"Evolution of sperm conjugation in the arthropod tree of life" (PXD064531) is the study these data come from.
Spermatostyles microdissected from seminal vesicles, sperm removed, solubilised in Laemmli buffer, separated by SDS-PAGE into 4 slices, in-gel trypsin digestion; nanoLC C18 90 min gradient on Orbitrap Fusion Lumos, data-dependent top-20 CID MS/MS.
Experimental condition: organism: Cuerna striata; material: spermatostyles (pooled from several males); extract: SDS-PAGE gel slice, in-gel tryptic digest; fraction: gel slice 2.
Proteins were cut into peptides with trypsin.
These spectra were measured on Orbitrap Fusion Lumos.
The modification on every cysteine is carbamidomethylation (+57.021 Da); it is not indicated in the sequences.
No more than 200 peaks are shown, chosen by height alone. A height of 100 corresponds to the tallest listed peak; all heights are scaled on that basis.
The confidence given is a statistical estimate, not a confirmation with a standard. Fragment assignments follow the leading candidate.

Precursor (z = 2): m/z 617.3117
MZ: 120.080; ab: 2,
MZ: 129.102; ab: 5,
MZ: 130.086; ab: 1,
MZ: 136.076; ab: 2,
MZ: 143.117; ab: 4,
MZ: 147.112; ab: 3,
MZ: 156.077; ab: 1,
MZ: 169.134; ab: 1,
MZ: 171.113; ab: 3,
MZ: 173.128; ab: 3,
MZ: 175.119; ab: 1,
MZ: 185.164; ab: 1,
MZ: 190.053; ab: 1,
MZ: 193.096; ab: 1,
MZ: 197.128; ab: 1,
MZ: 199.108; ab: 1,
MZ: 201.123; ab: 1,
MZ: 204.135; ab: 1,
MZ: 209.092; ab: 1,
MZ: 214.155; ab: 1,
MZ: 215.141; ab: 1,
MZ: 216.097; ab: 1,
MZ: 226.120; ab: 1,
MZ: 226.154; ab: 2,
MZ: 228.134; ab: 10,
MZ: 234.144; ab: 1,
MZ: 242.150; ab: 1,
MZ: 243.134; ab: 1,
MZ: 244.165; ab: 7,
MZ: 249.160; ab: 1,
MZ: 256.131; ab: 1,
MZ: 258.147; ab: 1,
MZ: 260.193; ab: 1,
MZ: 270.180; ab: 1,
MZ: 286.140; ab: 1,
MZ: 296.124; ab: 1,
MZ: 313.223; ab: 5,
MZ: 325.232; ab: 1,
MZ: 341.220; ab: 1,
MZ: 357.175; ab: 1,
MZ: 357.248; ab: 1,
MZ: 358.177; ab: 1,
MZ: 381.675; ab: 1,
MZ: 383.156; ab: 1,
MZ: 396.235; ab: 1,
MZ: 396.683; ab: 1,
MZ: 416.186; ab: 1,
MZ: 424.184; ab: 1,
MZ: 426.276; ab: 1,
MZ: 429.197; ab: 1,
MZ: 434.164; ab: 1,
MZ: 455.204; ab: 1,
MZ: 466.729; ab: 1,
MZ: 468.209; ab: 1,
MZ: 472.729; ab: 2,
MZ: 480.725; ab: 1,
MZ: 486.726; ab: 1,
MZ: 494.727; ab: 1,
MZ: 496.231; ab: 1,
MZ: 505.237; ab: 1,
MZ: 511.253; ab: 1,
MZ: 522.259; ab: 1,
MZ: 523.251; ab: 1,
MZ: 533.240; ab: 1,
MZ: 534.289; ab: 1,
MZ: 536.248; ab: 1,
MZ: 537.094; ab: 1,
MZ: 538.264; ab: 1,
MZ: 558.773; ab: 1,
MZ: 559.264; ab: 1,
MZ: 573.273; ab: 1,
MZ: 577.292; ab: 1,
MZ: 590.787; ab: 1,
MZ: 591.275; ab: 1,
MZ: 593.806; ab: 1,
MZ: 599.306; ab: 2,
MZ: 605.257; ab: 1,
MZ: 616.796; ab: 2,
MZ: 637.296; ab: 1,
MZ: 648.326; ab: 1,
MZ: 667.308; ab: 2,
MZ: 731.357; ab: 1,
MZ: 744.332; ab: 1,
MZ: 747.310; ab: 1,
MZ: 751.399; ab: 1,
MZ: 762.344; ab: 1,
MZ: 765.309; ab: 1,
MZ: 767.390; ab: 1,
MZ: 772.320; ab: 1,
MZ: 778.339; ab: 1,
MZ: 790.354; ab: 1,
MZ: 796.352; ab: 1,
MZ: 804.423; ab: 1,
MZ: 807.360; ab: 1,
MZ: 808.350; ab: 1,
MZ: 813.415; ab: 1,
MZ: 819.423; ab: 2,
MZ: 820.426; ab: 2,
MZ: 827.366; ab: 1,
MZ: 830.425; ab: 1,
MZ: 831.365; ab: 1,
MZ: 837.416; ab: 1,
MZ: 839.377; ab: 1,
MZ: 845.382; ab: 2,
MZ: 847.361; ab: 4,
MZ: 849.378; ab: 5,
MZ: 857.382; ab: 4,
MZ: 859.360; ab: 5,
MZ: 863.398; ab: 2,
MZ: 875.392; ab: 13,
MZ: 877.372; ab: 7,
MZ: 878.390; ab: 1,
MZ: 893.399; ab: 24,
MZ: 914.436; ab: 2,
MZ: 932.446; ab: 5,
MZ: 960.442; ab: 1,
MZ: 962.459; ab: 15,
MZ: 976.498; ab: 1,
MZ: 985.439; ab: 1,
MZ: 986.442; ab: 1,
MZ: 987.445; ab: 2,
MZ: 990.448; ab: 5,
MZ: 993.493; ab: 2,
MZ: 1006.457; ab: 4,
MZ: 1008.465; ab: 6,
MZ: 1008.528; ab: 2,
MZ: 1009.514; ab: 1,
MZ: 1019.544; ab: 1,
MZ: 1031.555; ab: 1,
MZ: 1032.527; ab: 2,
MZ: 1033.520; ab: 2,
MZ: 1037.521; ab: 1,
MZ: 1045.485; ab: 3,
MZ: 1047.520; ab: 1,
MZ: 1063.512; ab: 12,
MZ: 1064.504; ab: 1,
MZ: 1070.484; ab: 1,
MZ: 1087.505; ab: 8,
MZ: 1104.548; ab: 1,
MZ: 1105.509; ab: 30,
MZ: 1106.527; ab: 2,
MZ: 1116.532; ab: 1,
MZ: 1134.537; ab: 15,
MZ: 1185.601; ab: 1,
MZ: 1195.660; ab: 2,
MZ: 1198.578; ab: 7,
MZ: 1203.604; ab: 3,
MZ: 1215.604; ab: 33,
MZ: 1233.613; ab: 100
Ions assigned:
- y1 +K, 147.112
- y2 +P, 244.165
- y3 +L, 357.248
- y8, 796.352
- y9 +P, 893.399
- y11 +GI, 1063.512
- y12 +A, 1134.537
- b2 +VA, 171.113
- b3 +G, 228.134
- b4 +I, 341.220
- b6 +PE(ca), 605.257
- b10, 877.372
- b11 +L, 990.448
- b12 +P, 1087.505
- y1-H2O, 129.102
- y1-NH3, 130.086
- y2-H2O, 226.154
- y4-H2O, 426.276
- y8-H2O, 778.339
- y9-H2O, 875.392
- y11-H2O, 1045.485
- y11-H2O^2, 523.251
- y12-H2O, 1116.532
- y12-H2O^2, 558.773
- y12-NH3^2, 559.264
- b9-H2O, 772.320
- b10-H2O, 859.360
- a2, 143.117
- a4, 313.223
- a10, 849.378
- a11, 962.459
- parent, 1233.613
- int. GAS, 216.097
- int. AGI, 242.150
Peptide: VAGIPEGGASLPK with a calcium ion in place of two protons (+37.947 Da); the site is not settled
Chance of being right: 90%